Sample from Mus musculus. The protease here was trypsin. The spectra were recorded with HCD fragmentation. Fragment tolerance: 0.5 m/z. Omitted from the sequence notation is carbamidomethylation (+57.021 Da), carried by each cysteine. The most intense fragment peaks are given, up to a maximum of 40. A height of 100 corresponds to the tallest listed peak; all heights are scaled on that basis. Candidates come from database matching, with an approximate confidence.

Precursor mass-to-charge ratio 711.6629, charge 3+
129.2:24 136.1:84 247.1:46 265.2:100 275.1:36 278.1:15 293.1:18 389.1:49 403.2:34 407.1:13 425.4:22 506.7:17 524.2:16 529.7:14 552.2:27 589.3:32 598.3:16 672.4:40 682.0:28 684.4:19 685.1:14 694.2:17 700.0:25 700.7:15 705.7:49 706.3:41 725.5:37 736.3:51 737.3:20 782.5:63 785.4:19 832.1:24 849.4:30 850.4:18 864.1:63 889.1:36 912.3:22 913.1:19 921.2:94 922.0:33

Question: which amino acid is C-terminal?
It is lysine (K).

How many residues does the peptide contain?
17 residues in total.

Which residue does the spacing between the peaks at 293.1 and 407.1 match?
The gap amounts to 114.0; the matching residue is asparagine (N) at residue mass 114.0.

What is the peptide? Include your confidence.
{"EYNYNSHNVYIM[+15.9949]ADKQK": "99%"}

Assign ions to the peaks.
y2: 275.1
y3: 403.2
y5: 589.3
y6: 736.3
y7: 849.4
y7++: 425.4
y8++: 506.7
y11++: 682.0
y12++: 725.5
y13++: 782.5
y14++: 864.1
y15++: 921.2
b2: 293.1
b3: 407.1
b3-H2O: 389.1
a2: 265.2
b9-H2O++ or b4-H2O: 552.2
prec-H2O+++: 705.7
Imm-Y: 136.1
y6 13C: 737.3
y7 13C: 850.4

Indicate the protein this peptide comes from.
Green fluorescent protein (GFP, P42212, Aequorea victoria), residues 142 to 158.

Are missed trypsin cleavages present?
The number of missed sites is 1: after K15.

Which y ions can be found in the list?
y2, y3, y5, y6, y7, y8, y11, y12, y13, y14 and y15.